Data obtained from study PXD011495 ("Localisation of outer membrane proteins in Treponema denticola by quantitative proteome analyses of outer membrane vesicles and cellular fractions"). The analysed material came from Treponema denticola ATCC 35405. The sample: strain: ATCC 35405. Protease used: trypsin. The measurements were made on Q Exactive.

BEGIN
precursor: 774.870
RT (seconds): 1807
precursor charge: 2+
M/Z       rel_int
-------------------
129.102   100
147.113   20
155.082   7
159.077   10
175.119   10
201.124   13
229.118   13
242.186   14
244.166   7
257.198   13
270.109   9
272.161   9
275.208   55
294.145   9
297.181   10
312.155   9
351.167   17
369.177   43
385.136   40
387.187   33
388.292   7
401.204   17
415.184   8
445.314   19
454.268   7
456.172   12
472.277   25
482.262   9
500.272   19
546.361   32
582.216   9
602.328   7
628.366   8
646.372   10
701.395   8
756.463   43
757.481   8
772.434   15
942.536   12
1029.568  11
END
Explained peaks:
155.082	b2
175.119	y1
270.109	b3
385.136	b4
456.172	b5
582.216	b7-H2O
602.328	y5-CH4SO
701.395	y6-CH4SO
772.434	y7-CH4SO
942.536	y9-CH4SO
1029.568	y10-CH4SO
Candidate peptides:
1) (+26.02)-AGDDASGLAVSEKM(+15.99)R (40%)
Neutral mass: 1547.725 Da